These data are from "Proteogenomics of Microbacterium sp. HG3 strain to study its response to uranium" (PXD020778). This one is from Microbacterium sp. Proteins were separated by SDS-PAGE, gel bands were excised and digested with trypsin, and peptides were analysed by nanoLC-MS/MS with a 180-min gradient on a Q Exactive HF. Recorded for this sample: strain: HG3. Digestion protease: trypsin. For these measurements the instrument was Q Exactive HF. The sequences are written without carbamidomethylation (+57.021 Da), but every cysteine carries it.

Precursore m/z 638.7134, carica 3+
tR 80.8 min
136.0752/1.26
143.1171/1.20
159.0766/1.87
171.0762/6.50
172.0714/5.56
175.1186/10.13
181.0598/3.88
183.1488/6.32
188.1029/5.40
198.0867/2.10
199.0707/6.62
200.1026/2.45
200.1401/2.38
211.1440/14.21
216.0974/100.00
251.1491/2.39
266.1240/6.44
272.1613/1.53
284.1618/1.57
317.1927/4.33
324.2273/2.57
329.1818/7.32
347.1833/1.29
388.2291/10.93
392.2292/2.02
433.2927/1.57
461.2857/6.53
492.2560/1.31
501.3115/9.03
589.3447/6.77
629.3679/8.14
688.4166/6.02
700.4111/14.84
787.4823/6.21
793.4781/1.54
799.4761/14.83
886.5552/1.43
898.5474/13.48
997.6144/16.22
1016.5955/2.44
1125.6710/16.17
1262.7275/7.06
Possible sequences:
  TNIPLIHQVVVAQLAAAR	almost certain
Modified residues: none; Chemical formula: C86H148N26O23; Theoretical neutral mass: 1913.1211 Da; Residues the ladder does not order: T1-N2, P4-L5
What each peak is: 175.1186 [y1], 183.1488 [int(IP-CO)], 188.1029 [a2], 198.0867 [b2-H2O], 199.0707 [b2-NH3], 200.1026 [int(AQ)], 211.1440 [int(IP)], 216.0974 [b2], 251.1491 [int(IH)], 266.1240 [int(HQ)], 317.1927 [y3], 324.2273 [int(IPL)], 329.1818 [b3], 388.2291 [y4], 461.2857 [int(PLIH)], 501.3115 [y5], 589.3447 [int(PLIHQ)], 629.3679 [y6], 688.4166 [y13++], 700.4111 [y7], 793.4781 [y15++], 799.4761 [y8], 898.5474 [y9], 997.6144 [y10], 1016.5955 [b9], 1125.6710 [y11], 1262.7275 [y12]